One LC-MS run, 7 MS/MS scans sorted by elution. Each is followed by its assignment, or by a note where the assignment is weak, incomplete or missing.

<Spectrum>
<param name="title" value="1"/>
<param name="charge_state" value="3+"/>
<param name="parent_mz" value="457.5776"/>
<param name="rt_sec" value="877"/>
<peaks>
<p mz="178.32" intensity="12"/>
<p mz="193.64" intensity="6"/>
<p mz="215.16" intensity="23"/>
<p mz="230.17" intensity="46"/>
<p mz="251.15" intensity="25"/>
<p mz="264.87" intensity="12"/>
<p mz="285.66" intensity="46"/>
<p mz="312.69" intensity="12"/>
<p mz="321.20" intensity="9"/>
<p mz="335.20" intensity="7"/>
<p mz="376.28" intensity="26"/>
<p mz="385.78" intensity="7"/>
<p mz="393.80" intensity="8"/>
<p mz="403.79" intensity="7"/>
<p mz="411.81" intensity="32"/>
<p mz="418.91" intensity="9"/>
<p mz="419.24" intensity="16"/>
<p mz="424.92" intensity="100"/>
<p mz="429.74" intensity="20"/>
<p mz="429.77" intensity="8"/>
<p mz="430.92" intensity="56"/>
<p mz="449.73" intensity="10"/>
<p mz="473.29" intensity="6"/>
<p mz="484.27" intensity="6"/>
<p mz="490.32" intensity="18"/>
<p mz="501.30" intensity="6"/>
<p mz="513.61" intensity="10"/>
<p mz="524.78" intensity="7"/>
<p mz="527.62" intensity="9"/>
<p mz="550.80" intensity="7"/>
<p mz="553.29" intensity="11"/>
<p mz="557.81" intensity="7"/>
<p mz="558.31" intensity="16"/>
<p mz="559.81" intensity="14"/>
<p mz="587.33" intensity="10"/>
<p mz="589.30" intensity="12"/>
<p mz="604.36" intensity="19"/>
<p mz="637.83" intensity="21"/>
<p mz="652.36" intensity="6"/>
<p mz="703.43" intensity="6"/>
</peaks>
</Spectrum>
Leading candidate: [TMT6plex]-RDS[Phospho]VNNK[TMT6plex]
Estimated confidence: 0.99
Precursor mass error: -0.8 ppm | Backbone bonds with an ion: 6 of 6 | Residues whose order the peaks leave open: none
What each peak is:
mz,ion
424.92,prec-H3PO4³⁺
285.66,b3-H3PO4²⁺
230.17,tag ion
376.28,y1
251.15,b2²⁺
604.36,y3
490.32,y2
587.33,y3-NH3
335.20,b4-H3PO4²⁺
703.43,y4
501.30,b2
473.29,y2-NH3
484.27,b2-NH3
193.64,b1²⁺

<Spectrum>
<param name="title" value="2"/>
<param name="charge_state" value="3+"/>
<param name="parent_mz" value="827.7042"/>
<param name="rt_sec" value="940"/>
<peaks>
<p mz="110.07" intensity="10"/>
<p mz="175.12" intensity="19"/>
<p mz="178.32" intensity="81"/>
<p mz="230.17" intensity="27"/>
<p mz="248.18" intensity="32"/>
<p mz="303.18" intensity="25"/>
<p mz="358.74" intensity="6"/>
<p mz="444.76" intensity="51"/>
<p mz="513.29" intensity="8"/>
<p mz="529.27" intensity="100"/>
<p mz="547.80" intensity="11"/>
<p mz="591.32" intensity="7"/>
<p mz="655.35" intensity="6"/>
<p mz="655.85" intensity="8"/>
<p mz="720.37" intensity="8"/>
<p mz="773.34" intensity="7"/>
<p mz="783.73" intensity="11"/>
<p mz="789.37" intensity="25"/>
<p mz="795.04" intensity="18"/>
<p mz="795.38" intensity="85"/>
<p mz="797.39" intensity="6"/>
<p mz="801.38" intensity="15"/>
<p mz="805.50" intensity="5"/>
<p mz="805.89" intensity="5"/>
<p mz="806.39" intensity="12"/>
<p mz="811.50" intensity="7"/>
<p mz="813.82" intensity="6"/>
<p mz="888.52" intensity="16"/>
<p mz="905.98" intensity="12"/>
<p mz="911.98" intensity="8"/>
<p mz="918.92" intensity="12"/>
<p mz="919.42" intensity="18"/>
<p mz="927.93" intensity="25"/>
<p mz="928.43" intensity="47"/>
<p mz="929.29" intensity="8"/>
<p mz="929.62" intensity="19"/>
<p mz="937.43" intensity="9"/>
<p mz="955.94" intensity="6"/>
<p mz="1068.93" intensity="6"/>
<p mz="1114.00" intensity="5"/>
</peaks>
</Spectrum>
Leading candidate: [TMT6plex]-K[TMT6plex]EGDHS[Phospho]SQEGDEDPEQR
Estimated confidence: 0.90
Not ruled out: [TMT6plex]-K[TMT6plex]EGDHSS[Phospho]QEGDEDPEQR 0.10
Localization is not certain.
Precursor mass error: +2.0 ppm | Backbone bonds with an ion: 7 of 16 | Residues whose order the peaks leave open: K1-E2, G3-D4, S6-D11, E12-D13, P14-E15
What each peak is (first sequence):
mz,ion
529.27,y4
444.76,b4²⁺
928.43,b13-H3PO4²⁺ 13C
230.17,tag ion
303.18,y2
927.93,b13-H3PO4²⁺
175.12,y1
795.04,prec-H3PO4³⁺
888.52,b4
547.80,b6-H3PO4²⁺
110.07,Imm-H
513.29,b5²⁺
655.85,b8-H3PO4²⁺ 13C
591.32,b7-H3PO4²⁺
773.34,y6
358.74,b2²⁺
655.35,b8-H3PO4²⁺
805.89,b11-H3PO4²⁺

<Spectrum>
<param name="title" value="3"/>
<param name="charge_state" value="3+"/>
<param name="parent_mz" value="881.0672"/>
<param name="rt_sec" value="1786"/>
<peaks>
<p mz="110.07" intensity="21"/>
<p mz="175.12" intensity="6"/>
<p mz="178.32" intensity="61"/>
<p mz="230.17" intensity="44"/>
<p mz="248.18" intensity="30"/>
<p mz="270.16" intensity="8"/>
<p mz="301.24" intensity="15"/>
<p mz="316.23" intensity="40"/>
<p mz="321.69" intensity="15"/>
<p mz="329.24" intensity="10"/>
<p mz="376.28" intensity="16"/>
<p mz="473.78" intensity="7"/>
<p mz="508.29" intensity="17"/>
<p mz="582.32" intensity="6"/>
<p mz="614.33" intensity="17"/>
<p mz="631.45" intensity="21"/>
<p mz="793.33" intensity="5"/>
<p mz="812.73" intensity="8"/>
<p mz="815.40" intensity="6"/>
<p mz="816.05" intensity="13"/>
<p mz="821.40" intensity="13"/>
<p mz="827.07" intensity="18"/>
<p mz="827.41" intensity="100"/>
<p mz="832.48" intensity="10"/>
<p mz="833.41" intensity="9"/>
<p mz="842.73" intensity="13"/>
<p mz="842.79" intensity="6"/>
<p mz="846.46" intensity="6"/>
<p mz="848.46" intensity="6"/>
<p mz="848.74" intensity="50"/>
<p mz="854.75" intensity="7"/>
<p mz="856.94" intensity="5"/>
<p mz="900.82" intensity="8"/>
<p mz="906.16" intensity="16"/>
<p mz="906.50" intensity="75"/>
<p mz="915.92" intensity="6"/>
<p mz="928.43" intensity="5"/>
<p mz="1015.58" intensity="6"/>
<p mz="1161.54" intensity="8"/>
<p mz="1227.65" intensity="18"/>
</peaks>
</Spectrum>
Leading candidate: [TMT6plex]-VM[Oxidation]HTQC[Methylthio]HSTPDS[Phospho]AEDVRK[TMT6plex]
Estimated confidence: 0.90
Precursor mass error: -3.9 ppm | Backbone bonds with an ion: 4 of 17 | Residues whose order the peaks leave open: M2-S12, A13-D15, V16-R17
What each peak is:
mz,ion
230.17,tag ion
316.23,y3²⁺
631.45,y3
110.07,Imm-H
1227.65,y9-H3PO4
508.29,y7-H3PO4²⁺
614.33,y9-H3PO4²⁺
376.28,y1
301.24,a1
329.24,b1
473.78,y6²⁺
1015.58,y7-H3PO4

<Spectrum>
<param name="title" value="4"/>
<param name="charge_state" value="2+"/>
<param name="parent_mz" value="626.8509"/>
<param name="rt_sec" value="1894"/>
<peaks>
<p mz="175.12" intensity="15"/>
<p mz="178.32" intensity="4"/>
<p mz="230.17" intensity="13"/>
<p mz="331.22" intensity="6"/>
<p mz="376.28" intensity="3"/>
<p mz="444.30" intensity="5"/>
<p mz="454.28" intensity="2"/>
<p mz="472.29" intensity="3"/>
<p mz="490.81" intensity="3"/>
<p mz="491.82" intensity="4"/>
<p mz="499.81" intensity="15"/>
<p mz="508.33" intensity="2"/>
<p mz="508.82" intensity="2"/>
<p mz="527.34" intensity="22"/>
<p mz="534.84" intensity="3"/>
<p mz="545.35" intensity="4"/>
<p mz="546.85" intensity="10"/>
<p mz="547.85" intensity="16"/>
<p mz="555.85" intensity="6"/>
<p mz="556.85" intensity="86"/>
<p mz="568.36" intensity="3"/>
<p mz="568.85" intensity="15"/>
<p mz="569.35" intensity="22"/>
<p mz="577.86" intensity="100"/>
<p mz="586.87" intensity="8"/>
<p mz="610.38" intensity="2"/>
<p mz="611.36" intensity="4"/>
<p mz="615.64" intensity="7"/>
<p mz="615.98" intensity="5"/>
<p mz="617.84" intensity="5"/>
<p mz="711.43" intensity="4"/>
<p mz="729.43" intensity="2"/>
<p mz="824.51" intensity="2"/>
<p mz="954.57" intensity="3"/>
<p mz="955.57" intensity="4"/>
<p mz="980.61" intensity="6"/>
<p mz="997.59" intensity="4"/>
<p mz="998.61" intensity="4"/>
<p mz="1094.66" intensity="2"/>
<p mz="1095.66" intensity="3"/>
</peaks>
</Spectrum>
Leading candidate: [TMT6plex]-TLT[Phospho]PSLRR
Estimated confidence: 0.40
Not ruled out: [TMT6plex]-T[Phospho]LTPSLRR 0.30; [TMT6plex]-TLTPS[Phospho]LRR 0.25
Localization is not certain.
What each peak is (first sequence):
mz,ion
577.86,prec-H3PO4²⁺
527.34,b3-H3PO4
175.12,y1
230.17,tag ion
980.61,b7-H3PO4
331.22,b1
617.84,prec-H2O²⁺
444.30,b2
711.43,b5-H3PO4
611.36,y5-NH3
490.81,b7-H3PO4²⁺
454.28,internal PSLR
610.38,y5-H2O
824.51,b6-H3PO4

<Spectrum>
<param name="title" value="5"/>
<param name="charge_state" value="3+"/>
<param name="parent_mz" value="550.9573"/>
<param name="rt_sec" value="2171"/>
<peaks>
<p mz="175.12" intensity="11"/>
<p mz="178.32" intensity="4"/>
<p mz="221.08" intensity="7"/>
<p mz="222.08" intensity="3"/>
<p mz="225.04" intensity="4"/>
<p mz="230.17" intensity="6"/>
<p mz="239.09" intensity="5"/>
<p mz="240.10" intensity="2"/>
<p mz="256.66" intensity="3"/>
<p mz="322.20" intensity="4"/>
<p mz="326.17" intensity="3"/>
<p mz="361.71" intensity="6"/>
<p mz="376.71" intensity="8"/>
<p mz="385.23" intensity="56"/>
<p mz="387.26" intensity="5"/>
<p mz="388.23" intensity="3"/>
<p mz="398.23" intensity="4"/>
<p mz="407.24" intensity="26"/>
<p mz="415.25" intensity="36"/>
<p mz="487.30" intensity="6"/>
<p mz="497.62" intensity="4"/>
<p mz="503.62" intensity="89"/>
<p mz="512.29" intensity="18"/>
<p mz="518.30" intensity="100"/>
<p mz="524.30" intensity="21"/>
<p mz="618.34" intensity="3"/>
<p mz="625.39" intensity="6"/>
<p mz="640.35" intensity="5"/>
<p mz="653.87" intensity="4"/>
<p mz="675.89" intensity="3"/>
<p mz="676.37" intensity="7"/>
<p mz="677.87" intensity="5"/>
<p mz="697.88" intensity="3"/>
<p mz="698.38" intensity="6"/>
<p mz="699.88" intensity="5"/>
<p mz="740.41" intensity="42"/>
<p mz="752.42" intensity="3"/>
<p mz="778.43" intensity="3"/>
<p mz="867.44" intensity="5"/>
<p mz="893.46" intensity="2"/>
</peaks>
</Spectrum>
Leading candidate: [TMT6plex]-GGAPLDTS[Phospho]RVNVR
Estimated confidence: 0.80
Not ruled out: [TMT6plex]-GGAPLDT[Phospho]SRVNVR 0.15
Localization is not certain.
What each peak is (first sequence):
mz,ion
518.30,prec-H3PO4³⁺
740.41,b6
415.25,b3
407.24,y7-H3PO4²⁺
175.12,y1
625.39,b5
230.17,tag ion
487.30,y4
640.35,b11-H3PO4²⁺
387.26,a3
322.20,y5²⁺
326.17,internal PLD
388.23,y3

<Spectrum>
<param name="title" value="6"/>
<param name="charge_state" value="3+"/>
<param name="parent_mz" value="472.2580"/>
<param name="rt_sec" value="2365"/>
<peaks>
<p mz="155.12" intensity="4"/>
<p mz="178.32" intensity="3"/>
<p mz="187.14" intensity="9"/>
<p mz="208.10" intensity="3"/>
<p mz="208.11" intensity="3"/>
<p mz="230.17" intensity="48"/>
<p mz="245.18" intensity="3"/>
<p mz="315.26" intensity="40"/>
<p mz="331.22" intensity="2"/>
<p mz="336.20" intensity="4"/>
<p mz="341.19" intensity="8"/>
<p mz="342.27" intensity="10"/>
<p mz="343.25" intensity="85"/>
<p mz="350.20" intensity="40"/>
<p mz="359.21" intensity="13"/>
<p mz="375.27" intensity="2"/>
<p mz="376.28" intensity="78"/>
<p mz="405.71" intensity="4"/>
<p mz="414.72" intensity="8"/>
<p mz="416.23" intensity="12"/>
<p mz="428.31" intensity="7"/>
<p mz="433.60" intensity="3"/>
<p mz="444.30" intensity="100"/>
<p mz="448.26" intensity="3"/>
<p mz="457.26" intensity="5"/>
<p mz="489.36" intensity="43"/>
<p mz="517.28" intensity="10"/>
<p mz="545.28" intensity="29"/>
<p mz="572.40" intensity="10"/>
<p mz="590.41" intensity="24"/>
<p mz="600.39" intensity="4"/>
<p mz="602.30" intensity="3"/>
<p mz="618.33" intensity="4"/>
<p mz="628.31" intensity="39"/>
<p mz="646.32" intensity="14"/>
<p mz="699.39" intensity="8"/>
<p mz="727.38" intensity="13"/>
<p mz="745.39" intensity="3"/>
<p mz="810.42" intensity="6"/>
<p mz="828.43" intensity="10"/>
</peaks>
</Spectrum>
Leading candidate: [TMT6plex]-EGET[Phospho]VTLK[TMT6plex]
Estimated confidence: 0.50
Not ruled out: [TMT6plex]-EGETVT[Phospho]LK[TMT6plex] 0.45
Localization is not certain.
What each peak is (first sequence):
mz,ion
376.28,y1
230.17,tag ion
489.36,y2
628.31,b4-H3PO4
545.28,b3
590.41,y3
727.38,b5-H3PO4
359.21,b1
416.23,b2
572.40,y3-H2O
828.43,b6-H3PO4
517.28,a3
245.18,y2²⁺
331.22,a1

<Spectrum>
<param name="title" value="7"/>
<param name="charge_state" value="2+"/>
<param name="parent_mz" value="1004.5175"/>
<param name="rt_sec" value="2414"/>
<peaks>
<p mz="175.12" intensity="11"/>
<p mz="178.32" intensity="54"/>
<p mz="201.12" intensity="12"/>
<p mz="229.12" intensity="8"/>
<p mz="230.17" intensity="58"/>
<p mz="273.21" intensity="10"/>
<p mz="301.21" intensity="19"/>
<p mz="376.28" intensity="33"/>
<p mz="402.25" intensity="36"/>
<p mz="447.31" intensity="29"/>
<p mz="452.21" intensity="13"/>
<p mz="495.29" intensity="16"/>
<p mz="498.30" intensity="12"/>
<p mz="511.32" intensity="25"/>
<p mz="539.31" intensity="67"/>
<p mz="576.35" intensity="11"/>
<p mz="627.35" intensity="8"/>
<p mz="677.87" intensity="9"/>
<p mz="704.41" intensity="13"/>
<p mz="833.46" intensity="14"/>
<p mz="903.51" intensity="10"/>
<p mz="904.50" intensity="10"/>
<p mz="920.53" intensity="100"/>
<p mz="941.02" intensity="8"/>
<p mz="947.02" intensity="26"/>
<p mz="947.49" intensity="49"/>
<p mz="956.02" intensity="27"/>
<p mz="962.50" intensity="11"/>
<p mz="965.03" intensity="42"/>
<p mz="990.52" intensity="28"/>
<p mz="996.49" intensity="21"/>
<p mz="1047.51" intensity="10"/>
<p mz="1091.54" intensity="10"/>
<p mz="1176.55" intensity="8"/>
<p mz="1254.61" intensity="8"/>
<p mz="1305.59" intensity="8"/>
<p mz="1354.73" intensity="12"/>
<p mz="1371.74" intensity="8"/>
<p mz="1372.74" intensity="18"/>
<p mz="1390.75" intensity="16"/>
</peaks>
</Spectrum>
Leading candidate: [TMT6plex]-ATHPPSST[Phospho]PPNPLLNR
Estimated confidence: 0.60
Not ruled out: [TMT6plex]-ATHPPS[Phospho]STPPNPLLNR 0.15; [TMT6plex]-ATHPPSS[Phospho]TPPNPLLNR 0.10
Localization is not certain.
What each peak is (first sequence):
mz,ion
920.53,y8
539.31,b3
230.17,tag ion
402.25,b2
990.52,b8-H3PO4
511.32,a3
301.21,b1
498.30,y4-NH3
175.12,y1
273.21,a1
903.51,y8-NH3
1371.74,y13-H3PO4

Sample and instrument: Species of origin: Mus musculus. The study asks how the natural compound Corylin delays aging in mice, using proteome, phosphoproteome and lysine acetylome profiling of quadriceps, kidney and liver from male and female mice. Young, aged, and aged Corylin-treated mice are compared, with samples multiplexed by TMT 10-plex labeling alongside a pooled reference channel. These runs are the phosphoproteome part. Enzymatic digestion was performed using trypsin. The mass spectrometer was Orbitrap Fusion Lumos.